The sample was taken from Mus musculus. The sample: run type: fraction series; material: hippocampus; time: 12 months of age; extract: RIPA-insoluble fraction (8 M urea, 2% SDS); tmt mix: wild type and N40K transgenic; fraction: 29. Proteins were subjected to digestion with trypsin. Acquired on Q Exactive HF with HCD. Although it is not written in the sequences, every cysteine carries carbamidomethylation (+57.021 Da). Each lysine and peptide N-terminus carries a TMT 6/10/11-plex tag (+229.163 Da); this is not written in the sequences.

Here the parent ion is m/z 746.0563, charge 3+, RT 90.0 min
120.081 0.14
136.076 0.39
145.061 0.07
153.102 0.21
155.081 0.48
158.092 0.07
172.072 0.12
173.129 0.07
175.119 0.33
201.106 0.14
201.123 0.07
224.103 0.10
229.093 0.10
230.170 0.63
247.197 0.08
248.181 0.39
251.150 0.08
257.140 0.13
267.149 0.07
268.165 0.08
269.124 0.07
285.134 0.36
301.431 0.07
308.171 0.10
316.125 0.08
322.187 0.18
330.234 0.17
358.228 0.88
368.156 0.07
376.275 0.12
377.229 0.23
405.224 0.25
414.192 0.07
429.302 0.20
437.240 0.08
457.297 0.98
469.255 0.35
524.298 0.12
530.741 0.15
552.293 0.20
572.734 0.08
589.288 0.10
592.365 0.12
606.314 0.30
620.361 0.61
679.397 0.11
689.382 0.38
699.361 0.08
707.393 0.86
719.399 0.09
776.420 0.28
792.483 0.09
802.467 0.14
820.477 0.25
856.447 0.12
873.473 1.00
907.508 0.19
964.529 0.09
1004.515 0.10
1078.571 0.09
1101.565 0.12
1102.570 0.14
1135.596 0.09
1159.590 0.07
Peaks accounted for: 175.119 [y1 +R], 322.187 [y2 +F], 469.255 [y3 +F], 606.314 [y4 +H], 719.399 [y5 +L], 776.420 [y6 +G], 873.473 [y7 +P], 437.240 [y7^2], 1004.515 [y8 +M], 1101.565 [y9 +P], 358.228 [b1 +Q], 457.297 [b2 +V], 620.361 [b3 +Y], 707.393 [b4 +S], 820.477 [b5 +L], 907.508 [b6 +S], 964.529 [b7 +G], 1078.571 [b8 +N], 1135.596 [b9 +G], 158.092 [y1-NH3], 589.288 [y4-NH3], 856.447 [y7-NH3], 689.382 [b4-H2O], 802.467 [b5-H2O], 330.234 [a1], 429.302 [a2], 592.365 [a3], 679.397 [a4], 792.483 [a5], 145.061 [internal-SG], 155.081 [internal-GP], 172.072 [internal-GN], 173.129 [internal-SL-CO], 201.123 [internal-SL], 229.093 [internal-GNG], 251.150 [internal-LH], 257.140 [internal-HF-CO], 268.165 [internal-PGL], 269.124 [internal-NGP], 285.134 [internal-HF], 308.171 [internal-GLH], 316.125 [internal-SGNG], 405.224 [internal-PGLH], 552.293 [internal-PGLHF], 699.361 [internal-PGLHFF], 120.081 [imm F], 136.076 [imm Y], 230.170 [cleaved tag], 1102.570 [y9 isotope]
Candidate peptides:
  QVYSLSGNGPMPGLHFFR (prob. 99%)
Formula: C100[13C]4H155N26[15N]O26S; Calculated monoisotopic mass: 2235.1462 Da; Precursor error: +0.4 ppm; Share of listed intensity explained: 86%; Bond coverage: 17 of 17; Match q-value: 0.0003; Protein match: Diacylglycerol kinase beta (Dgkb, Q6NS52); Location: 465-482; Observed mass: 2235.147 Da; Order not shown by the fragments: none